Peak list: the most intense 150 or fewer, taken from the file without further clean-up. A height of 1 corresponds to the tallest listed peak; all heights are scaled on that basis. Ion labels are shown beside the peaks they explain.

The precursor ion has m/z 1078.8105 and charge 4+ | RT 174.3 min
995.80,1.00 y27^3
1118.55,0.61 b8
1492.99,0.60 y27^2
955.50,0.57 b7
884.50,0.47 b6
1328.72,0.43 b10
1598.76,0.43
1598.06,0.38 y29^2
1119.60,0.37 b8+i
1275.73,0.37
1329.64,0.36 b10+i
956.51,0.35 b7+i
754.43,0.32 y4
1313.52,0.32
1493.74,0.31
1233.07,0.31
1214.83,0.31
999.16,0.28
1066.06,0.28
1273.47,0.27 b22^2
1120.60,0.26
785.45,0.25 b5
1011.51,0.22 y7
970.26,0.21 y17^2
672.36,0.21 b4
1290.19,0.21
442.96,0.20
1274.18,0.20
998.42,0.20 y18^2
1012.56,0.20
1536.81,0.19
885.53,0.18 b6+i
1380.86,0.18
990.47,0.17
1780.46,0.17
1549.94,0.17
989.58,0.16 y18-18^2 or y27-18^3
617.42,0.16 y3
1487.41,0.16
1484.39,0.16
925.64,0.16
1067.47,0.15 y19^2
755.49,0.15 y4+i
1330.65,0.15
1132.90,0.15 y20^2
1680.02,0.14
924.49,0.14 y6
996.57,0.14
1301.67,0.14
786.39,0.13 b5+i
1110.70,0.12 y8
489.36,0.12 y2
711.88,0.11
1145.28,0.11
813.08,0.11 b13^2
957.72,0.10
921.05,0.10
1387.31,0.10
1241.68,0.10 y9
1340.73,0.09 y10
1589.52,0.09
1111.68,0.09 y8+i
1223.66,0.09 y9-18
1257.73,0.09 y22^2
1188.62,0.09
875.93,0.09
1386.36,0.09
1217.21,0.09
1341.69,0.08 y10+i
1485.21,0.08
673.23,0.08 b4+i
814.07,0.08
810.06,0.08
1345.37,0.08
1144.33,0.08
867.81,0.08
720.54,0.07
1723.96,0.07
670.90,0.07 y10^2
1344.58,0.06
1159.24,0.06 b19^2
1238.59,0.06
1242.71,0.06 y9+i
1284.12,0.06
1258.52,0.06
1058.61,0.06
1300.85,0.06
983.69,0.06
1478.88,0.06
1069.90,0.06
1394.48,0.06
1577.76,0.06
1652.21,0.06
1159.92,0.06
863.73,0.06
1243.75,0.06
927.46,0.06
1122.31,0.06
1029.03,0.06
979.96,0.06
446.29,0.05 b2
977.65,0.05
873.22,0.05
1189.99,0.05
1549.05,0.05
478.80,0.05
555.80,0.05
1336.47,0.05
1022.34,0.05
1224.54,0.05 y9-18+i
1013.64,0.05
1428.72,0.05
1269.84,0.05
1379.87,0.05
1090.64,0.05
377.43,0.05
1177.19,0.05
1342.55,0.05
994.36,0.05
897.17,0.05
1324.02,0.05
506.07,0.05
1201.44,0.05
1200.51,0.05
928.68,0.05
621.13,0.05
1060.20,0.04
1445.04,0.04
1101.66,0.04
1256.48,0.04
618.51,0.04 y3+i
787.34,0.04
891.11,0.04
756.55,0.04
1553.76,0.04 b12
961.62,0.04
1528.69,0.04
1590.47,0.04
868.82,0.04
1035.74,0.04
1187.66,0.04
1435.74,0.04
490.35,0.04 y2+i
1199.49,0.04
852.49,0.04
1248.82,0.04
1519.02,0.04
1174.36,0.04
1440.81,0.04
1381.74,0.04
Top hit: (+229.16)-DTPELVAYPLPQASSSYMHGGNPSGSVVMVSGLHQLK(+229.16) [99%]
Theoretical neutral mass: 4311.2074 Da | Mass error: +1.3 ppm | Bonds covered: 23 of 36 | From protein: Heterogeneous nuclear ribonucleoprotein L-like (HNRNPLL, Q8WVV9) | Protein positions: 310-346 | Protein's organism: Homo sapiens

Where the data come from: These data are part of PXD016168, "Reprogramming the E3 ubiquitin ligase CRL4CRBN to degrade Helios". The sample was sourced from Homo sapiens. Sample conditions: run type: fraction series; strain: Jurkat; material: cells; health: T-cell acute lymphoblastic leukemia cell line; time: 4 hours; tmt channels: vehicle (DMSO) x3, ALV1 1 µM, ALV2 1 µM; fraction: 2. The enzyme used for digestion was trypsin. The spectra come from Orbitrap Fusion Lumos, and fragmentation was by CID. MS2 resolution: low (0.5 m/z tolerance).